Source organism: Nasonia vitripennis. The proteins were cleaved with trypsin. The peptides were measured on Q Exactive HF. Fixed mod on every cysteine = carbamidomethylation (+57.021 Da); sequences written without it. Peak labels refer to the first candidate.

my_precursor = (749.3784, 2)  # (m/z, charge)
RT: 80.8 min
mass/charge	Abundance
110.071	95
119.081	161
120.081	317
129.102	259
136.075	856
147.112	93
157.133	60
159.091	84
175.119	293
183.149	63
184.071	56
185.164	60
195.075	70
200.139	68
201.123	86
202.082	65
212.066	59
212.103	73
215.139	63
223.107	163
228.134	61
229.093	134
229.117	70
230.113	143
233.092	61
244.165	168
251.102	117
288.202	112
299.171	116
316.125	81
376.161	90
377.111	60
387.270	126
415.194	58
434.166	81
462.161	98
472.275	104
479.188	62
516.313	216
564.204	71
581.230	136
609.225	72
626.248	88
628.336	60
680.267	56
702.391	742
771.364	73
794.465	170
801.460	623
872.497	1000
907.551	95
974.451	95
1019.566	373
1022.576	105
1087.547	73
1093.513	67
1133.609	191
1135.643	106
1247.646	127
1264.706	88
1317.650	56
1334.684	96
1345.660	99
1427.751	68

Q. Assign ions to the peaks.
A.
175.119: y1+ +R
288.202: y2+ +I
387.270: y3+ +V
516.313: y4+ +E
702.391: y5+ +W
801.460: y6+ +V
872.497: y7+ +A
1019.566: y8+ +F
1133.609: y9+ +N
1247.646: y10+ +N
1334.684: y11+ +S
251.102: b2+ +YS
479.188: b4+ +NN
1317.650: y11-NH3+
233.092: b2-H2O+
462.161: b4-NH3+
609.225: b5-NH3+
680.267: b6-NH3+
223.107: a2+
184.071: int(SN-H2O)
201.123: int(EV-CO)
202.082: int(SN)
229.093: int(NN)
229.117: int(EV)
316.125: int(SNN)
376.161: int(NNF)
415.194: int(VWE)
120.081: imm. F
136.075: imm. Y
159.091: imm. W

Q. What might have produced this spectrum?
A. YSNNFAVWEVIR
Certainty: confident
Could also be: n/a
Another precursor seems to contribute: TQQTLTFYELDLGLNHVVR [z=3] - b2+ 230.113, y7+ 794.465, y8+ 907.551, y9+ 1022.576, y11+ 1264.706